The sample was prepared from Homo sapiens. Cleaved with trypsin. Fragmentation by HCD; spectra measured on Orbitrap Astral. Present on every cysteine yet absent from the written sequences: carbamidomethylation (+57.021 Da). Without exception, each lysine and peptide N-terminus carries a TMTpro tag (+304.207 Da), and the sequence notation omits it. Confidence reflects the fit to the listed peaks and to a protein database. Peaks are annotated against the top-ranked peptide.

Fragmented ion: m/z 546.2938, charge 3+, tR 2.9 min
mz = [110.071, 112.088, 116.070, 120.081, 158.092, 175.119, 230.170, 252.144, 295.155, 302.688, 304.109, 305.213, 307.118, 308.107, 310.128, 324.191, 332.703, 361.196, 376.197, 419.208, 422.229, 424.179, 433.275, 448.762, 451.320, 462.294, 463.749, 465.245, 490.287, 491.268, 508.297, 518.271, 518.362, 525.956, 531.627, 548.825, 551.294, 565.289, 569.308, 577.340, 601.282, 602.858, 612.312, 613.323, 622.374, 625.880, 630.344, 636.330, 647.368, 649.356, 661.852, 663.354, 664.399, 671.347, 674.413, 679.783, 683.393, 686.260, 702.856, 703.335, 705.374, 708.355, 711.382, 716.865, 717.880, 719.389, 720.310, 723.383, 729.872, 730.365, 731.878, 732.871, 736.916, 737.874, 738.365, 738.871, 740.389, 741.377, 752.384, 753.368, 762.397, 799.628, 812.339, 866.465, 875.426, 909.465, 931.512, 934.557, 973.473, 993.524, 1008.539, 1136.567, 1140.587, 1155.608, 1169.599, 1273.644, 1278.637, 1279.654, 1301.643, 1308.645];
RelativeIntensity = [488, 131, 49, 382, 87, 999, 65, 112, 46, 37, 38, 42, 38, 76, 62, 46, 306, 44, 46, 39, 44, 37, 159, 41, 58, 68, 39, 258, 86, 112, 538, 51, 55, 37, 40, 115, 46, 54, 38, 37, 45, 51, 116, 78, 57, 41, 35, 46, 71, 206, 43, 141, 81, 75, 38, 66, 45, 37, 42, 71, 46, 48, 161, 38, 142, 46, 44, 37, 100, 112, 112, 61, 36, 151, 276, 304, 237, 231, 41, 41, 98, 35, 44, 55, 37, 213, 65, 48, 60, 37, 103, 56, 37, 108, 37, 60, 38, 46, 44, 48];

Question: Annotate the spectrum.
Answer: y1 +R 175.12, y4 +PVH 508.30, y5 +R 664.40, y5²⁺ 332.70, y7²⁺ +FD 463.75, b1 +C 465.25, b2 +F 612.31, b3 +V 711.38, b5 +FD 973.47, b6²⁺ +R 565.29, b8²⁺ +PV 663.35, b9²⁺ +H 731.88, y1-NH3 158.09, y2-NH3 295.16, y4-H2O 490.29, y4-NH3 491.27, y5-NH3 647.37, y5-NH3²⁺ 324.19, y6-NH3 762.40, y7-NH3 909.47, y8-NH3 1008.54, y9-NH3 1155.61, a3 683.39, VFDR internal 518.27, imm. H 110.07, imm. R-NH3 112.09, imm. F 120.08, tag ion 305.21

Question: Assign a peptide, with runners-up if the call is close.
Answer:
* CFVFDRPVHR - 99%

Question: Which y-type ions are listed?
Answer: y1, y4, y5 and y7.

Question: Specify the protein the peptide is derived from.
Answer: Guanylate-binding protein 1 (GBP1, P32455), residues 235 to 244.